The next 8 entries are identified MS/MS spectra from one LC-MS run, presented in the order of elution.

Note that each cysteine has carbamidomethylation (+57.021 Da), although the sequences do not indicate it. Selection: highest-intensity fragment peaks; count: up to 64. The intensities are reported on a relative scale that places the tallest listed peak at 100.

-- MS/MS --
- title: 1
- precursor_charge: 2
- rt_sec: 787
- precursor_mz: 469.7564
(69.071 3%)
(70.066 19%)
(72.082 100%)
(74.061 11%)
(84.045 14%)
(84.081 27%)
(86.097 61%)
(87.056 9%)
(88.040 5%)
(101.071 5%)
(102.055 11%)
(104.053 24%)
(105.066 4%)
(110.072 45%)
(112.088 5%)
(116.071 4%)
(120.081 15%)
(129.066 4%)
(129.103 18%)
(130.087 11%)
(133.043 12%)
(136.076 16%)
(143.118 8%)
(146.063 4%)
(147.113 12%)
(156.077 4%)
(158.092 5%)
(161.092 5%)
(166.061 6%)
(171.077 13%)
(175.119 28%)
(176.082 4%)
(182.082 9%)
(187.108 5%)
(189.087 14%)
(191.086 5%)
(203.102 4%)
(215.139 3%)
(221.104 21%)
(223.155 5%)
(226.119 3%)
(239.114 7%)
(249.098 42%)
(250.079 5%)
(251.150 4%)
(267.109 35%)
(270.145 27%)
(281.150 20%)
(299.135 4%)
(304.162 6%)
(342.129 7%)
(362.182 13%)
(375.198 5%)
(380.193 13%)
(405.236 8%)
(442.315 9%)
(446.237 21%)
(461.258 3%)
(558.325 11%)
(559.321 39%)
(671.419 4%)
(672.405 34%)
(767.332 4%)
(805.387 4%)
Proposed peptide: EHLLAAER
Probability: 99%
Backbone bonds with an ion: 7 of 7
Fragment matches: 84.045 imm(E-H2O) | 86.097 imm(L/I) | 102.055 a1 | 110.072 imm(H) | 112.088 imm(R-NH3) | 158.092 y1-NH3 | 175.119 y1 | 223.155 internal HL-CO | 239.114 a2 | 249.098 b2-H2O | 251.150 internal HL | 267.109 b2 | 304.162 y2 | 362.182 b3-H2O | 375.198 y3 | 380.193 b3 | 405.236 y7²⁺ | 446.237 y4 | 559.321 y5 | 672.405 y6

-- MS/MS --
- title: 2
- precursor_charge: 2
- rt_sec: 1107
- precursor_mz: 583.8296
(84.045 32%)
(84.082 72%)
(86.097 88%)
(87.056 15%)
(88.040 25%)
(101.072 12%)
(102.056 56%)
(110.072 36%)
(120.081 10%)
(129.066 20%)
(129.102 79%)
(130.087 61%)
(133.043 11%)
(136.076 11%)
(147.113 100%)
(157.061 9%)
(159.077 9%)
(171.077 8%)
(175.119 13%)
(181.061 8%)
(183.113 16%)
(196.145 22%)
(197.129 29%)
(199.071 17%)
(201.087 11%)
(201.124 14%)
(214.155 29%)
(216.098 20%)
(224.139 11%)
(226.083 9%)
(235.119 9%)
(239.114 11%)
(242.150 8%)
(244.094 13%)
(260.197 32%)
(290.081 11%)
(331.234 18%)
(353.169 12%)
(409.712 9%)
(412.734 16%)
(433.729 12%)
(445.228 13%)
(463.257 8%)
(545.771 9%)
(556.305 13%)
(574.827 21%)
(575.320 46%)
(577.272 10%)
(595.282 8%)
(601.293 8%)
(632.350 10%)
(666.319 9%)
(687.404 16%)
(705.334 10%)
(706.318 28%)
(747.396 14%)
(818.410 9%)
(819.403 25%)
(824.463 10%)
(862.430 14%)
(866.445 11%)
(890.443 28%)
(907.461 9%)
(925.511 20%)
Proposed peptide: QLTHNEIALK
Probability: 99%
Backbone bonds with an ion: 6 of 9
Fragment matches: 84.045 imm(E-H2O) | 84.082 imm(K-NH3) | 86.097 imm(L/I) | 87.056 imm(N) | 101.072 a1 | 102.056 imm(E) | 110.072 imm(H) | 129.102 y1-H2O | 130.087 y1-NH3 | 147.113 y1 | 214.155 a2 | 216.098 internal NE-CO | 224.139 b2-H2O | 226.083 internal NE-H2O | 239.114 internal TH | 242.150 b2 | 244.094 internal NE | 260.197 y2 | 331.234 y3 | 353.169 b6-H2O²⁺ | 409.712 b7-H2O²⁺ | 412.734 y7²⁺ | 445.228 b8-H2O²⁺ | 463.257 y8²⁺ | 574.827 p-H2O²⁺ | 575.320 p-NH3²⁺ | 577.272 b5-NH3 | 687.404 y6 | 705.334 b6-H2O | 706.318 b6-NH3 | 818.410 b7-H2O | 819.403 b7-NH3 | 824.463 y7 | 890.443 b8-NH3 | 907.461 b8 | 925.511 y8

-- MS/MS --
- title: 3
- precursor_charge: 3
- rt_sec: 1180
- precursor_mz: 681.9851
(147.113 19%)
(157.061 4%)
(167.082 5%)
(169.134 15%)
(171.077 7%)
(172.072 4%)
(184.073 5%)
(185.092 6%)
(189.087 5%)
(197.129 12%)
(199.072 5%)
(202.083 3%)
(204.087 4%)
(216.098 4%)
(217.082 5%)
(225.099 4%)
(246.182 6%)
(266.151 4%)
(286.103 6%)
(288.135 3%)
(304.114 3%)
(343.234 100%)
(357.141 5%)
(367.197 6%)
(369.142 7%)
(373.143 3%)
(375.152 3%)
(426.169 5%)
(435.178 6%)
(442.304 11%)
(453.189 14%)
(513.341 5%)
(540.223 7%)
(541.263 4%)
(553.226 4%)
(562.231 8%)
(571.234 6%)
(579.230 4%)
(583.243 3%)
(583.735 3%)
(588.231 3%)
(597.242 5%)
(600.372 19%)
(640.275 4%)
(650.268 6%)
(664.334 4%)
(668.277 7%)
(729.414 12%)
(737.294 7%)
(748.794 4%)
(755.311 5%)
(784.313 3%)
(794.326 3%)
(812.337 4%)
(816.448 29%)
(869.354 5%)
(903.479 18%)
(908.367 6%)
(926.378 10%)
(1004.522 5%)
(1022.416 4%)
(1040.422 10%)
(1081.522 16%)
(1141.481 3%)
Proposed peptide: EWHSGASGGGNTSSESAVPVK
Probability: 99%
Backbone bonds with an ion: 18 of 20
Fragment matches: 147.113 y1 | 169.134 internal VP-CO | 171.077 internal TS-H2O | 172.072 internal GN | 184.073 internal SGG-H2O | 189.087 internal TS | 197.129 internal VP | 199.072 internal SE-H2O | 202.083 internal SGG | 216.098 internal NT | 217.082 internal SE | 225.099 internal HS | 246.182 y2 | 286.103 internal SSE-H2O | 288.135 a2 | 304.114 internal SSE | 343.234 y3 | 375.152 internal SESA | 435.178 b9²⁺ | 442.304 y4 | 453.189 b3 | 513.341 y5 | 540.223 b4 | 562.231 b12-H2O²⁺ | 571.234 b12²⁺ | 579.230 b5-H2O | 597.242 b5 | 600.372 y6 | 650.268 b6-H2O | 668.277 b6 | 729.414 y7 | 737.294 b7-H2O | 755.311 b7 | 794.326 b8-H2O | 812.337 b8 | 816.448 y8 | 869.354 b9 | 903.479 y9 | 908.367 b10-H2O | 926.378 b10 | 1004.522 y10 | 1022.416 b11-H2O | 1040.422 b11

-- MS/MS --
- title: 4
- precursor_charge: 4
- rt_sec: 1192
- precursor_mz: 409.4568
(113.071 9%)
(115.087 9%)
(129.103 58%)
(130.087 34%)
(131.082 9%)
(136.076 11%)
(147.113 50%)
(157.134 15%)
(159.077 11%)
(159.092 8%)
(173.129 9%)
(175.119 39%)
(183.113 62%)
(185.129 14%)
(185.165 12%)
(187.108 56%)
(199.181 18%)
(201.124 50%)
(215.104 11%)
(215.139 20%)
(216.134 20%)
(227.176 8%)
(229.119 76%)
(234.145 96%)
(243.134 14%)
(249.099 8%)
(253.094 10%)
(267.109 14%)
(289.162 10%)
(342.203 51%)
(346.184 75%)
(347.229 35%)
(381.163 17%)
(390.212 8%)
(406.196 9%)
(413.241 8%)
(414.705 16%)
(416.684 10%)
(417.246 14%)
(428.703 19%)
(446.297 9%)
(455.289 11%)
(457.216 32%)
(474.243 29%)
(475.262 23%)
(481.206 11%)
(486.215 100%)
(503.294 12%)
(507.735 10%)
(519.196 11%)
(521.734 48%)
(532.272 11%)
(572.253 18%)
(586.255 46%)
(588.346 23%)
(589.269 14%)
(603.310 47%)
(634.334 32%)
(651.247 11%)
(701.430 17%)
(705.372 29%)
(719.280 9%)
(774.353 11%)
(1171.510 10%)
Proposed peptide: EVLEHEHDAEVISK
Probability: 90%
Backbone bonds with an ion: 6 of 13
Fragment matches: 129.103 y1-H2O | 130.087 y1-NH3 | 147.113 y1 | 201.124 a2 | 215.139 y4-NH3²⁺ | 216.134 y2-H2O | 229.119 b2 | 234.145 y2 | 243.134 internal LE | 249.099 internal EH-H2O | 253.094 internal HD | 267.109 internal EH | 342.203 b3 | 347.229 y3 | 413.241 internal AEVI | 428.703 b7-H2O²⁺ | 446.297 y4 | 486.215 b8-H2O²⁺ | 519.196 internal HEHD | 521.734 b9-H2O²⁺ | 586.255 b10-H2O²⁺ | 1171.510 b10-H2O
Another precursor seems to contribute: VEIIANDQGNR [z=3] - 175.119 y1 | 289.162 y2 | 346.184 y3 | 455.289 b4 | 474.243 y4 | 589.269 y5 | 774.353 y7

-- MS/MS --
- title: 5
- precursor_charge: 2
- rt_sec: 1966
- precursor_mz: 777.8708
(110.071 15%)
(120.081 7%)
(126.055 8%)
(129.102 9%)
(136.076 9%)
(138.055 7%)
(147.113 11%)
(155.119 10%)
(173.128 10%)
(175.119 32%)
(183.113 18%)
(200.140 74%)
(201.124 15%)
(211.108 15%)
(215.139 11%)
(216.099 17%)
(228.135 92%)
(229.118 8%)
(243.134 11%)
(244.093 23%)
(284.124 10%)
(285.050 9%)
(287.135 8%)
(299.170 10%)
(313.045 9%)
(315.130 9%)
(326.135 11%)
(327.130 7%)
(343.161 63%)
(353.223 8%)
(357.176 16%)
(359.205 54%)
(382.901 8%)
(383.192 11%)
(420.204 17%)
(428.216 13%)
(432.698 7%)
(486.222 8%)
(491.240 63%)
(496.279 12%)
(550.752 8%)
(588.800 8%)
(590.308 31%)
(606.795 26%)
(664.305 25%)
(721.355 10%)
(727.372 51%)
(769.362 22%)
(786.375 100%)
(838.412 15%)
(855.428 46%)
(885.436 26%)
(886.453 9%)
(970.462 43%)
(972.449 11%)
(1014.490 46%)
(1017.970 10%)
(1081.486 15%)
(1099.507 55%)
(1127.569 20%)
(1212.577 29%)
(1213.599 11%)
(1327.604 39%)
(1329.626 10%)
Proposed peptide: NLDIEDQHVANMR
Probability: 99%
Backbone bonds with an ion: 10 of 12
Fragment matches: 110.071 imm(H) | 175.119 y1 | 200.140 a2 | 201.124 internal LD-CO | 211.108 b2-NH3 | 215.139 internal IE-CO | 216.099 internal DQ-CO | 228.135 b2 | 229.118 internal LD | 243.134 internal IE | 244.093 internal DQ | 326.135 b3-NH3 | 343.161 b3 | 420.204 y3 | 428.216 y7²⁺ | 486.222 internal IEDQ | 491.240 y4 | 590.308 y5 | 606.795 y10²⁺ | 664.305 y11²⁺ | 727.372 y6 | 769.362 p-NH3²⁺ | 838.412 y7-NH3 | 855.428 y7 | 970.462 y8 | 1081.486 y9-H2O | 1099.507 y9 | 1212.577 y10 | 1327.604 y11
Another precursor seems to contribute: LANEIEVPTNDPSR [z=2] - 299.170 b3 | 359.205 y3 | 786.375 y7 | 1014.490 y9 | 1127.569 y10

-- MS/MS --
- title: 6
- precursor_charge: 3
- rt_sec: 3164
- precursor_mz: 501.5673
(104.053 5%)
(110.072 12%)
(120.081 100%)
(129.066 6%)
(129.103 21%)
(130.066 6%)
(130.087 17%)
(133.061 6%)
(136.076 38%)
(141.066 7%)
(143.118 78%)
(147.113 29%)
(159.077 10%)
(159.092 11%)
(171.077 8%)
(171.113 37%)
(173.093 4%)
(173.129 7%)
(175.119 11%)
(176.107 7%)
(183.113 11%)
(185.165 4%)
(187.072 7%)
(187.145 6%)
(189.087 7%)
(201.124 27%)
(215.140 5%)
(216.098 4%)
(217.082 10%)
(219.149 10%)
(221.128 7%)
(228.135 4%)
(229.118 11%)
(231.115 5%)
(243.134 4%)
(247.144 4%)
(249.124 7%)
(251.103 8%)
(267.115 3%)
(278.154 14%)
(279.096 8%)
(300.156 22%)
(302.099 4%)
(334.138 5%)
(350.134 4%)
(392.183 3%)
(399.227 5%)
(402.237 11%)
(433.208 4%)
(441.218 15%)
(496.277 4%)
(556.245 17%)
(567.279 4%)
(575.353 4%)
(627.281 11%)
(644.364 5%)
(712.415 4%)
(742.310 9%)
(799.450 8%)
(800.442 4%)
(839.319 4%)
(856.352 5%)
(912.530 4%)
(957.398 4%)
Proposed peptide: GLEVFTNDADYMK
Probability: 99%
Backbone bonds with an ion: 11 of 12
Fragment matches: 104.053 imm(M) | 120.081 imm(F) | 129.103 y1-H2O | 130.087 y1-NH3 | 136.076 imm(Y) | 143.118 a2 | 147.113 y1 | 159.077 internal DA-CO | 171.113 b2 | 187.072 internal DA | 201.124 internal EV-CO | 215.140 internal LE-CO | 216.098 internal TN | 219.149 internal VF-CO | 221.128 internal FT-CO | 229.118 internal EV | 231.115 internal FT-H2O | 243.134 internal LE | 247.144 internal VF | 249.124 internal FT | 251.103 internal DY-CO | 278.154 y2 | 279.096 internal DY | 300.156 b3 | 302.099 internal DAD | 350.134 internal ADY | 399.227 b4 | 441.218 y3 | 556.245 y4 | 627.281 y5 | 742.310 y6 | 839.319 y7-NH3 | 856.352 y7 | 957.398 y8

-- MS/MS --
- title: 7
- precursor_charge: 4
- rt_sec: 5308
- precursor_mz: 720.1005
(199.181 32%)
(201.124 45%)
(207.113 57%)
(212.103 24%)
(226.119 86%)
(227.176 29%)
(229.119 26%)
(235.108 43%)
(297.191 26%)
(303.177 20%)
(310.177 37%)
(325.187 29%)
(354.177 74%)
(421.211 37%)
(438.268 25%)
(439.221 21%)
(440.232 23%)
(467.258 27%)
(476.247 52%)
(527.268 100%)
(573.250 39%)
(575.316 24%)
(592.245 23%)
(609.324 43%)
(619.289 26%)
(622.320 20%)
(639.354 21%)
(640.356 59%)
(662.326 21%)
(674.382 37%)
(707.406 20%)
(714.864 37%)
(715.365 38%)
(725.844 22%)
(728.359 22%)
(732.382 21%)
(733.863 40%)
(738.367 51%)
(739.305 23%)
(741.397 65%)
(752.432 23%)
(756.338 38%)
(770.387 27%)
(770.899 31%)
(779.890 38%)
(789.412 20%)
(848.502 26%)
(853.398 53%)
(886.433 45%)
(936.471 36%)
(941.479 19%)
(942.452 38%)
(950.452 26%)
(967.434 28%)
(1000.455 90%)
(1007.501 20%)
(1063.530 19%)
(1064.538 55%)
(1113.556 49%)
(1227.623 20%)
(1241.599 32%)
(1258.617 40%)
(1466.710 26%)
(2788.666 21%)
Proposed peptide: AYNPYFPGGIISMPQQLFDEGIEYK
Probability: 99%
Backbone bonds with an ion: 12 of 24
Fragment matches: 207.113 a2 | 212.103 internal PGG | 235.108 b2 | 310.177 y2 | 325.187 internal PGGI | 354.177 internal PQQ | 421.211 y3-H2O | 438.268 internal PGGII | 439.221 y3 | 592.245 b5-NH3 | 609.324 y5 | 619.289 internal PYFPGG | 733.863 y12²⁺ | 738.367 y6 | 739.305 b6-NH3 | 756.338 b6 | 853.398 b7 | 967.434 b9 | 1000.455 y8 | 1113.556 y9 | 1241.599 y10 | 1466.710 y12
Another precursor seems to contribute: SAGPINVILLQDVEGIGHQFDVVSVDR [z=4] - 476.247 y4 | 575.316 y5 | 674.382 y6 | 752.432 b8 | 789.412 y7 | 1064.538 y9 | 1258.617 y11

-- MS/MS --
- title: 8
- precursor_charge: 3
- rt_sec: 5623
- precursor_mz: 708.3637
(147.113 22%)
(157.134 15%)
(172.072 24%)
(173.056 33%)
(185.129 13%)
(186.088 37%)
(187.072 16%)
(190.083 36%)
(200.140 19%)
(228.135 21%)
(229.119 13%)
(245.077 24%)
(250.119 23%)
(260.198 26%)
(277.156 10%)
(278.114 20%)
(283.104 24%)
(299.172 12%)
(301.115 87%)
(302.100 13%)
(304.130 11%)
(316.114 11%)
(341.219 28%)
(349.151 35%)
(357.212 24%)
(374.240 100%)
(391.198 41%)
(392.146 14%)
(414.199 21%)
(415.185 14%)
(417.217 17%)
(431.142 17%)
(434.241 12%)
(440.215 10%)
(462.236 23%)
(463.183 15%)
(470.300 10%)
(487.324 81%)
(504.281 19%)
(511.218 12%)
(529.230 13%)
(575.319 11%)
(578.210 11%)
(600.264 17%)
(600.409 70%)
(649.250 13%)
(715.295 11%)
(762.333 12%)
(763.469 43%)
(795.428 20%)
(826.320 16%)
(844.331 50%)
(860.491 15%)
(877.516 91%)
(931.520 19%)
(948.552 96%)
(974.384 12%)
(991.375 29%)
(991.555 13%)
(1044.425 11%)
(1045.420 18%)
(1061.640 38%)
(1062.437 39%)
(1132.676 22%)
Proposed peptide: DGQLDADEFALANYLINLK
Probability: 99%
Backbone bonds with an ion: 17 of 18
Fragment matches: 147.113 y1 | 157.134 internal AL-CO | 173.056 b2 | 185.129 internal AL | 186.088 internal GQ | 187.072 internal DA | 200.140 internal IN-CO | 228.135 internal IN | 229.119 internal LD | 245.077 internal DE | 250.119 internal NY-CO | 260.198 y2 | 277.156 internal YL | 278.114 internal NY | 283.104 b3-H2O | 299.172 internal GQL | 301.115 b3 | 302.100 internal DAD | 316.114 internal ADE | 341.219 internal LIN | 349.151 internal ANY | 357.212 y3-NH3 | 374.240 y3 | 391.198 internal NYL | 392.146 internal DEF | 414.199 b4 | 415.185 internal LDAD | 431.142 internal DADE | 462.236 internal LANY | 463.183 internal ADEF | 470.300 y4-NH3 | 487.324 y4 | 504.281 internal NYLI | 511.218 b5-H2O | 529.230 b5 | 600.264 b6 | 600.409 y5 | 715.295 b7 | 763.469 y6 | 826.320 b8-H2O | 844.331 b8 | 860.491 y7-NH3 | 877.516 y7 | 931.520 y8-NH3 | 948.552 y8 | 974.384 b9-NH3 | 1044.425 b10-H2O | 1045.420 b10-NH3 | 1061.640 y9 | 1062.437 b10 | 1132.676 y10

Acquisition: Proteins were proteolysed with trypsin. Acquired with HCD fragmentation.